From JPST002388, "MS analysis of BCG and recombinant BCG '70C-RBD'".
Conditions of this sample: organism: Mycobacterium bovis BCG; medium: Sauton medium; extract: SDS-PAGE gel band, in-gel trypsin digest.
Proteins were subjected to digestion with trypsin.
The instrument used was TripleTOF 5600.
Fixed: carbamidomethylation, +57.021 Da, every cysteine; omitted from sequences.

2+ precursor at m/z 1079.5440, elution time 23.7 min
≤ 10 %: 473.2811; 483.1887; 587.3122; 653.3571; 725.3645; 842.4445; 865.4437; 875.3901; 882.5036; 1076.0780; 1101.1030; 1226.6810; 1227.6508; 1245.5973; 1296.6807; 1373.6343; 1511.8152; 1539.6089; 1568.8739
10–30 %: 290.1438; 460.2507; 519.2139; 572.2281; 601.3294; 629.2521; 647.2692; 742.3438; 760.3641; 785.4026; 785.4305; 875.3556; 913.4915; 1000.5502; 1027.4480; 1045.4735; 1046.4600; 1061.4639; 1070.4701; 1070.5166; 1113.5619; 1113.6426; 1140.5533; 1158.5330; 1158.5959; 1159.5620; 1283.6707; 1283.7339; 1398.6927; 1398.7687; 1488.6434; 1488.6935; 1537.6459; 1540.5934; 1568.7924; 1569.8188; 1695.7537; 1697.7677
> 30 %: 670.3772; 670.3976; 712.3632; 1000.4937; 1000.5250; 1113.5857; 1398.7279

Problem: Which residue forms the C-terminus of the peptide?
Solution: It is arginine (R).

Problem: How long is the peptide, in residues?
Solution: It contains 22 residues.

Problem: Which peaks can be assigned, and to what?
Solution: y2 290.1438, y4 460.2507, b6 519.2139, b7-H2O 572.2281, b8-H2O 629.2521, b8 647.2692, y6-NH3 653.3571, y6 670.3976, b9-H2O 742.3438, b9 760.3641, y7 785.4026, b10 875.3901, y8 913.4915, y9 1000.4937, b12-H2O 1027.4480, b12 1045.4735, b12 iso1 1046.4600, precursor-H2O^2+ 1070.5166, y10 1113.5857, b13-H2O 1140.5533, b13 1158.5330, y11 1226.6810, b14 1245.5973, y12 1283.6707, b15 1373.6343, y13 1398.7279, b16 1488.6935, y14 1511.8152, y15 1568.7924, y15 iso1 1569.8188

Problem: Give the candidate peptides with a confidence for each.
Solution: TSASGDAGIDGIISQDPLGLDR
Certainty: fairly confident, 90%
Alternatives: none found

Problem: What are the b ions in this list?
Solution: b6, b8, b9, b10, b12, b13, b14, b15 and b16.

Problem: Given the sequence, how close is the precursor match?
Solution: By calculation the m/z is 1079.5348, which means an error of +8.6 ppm.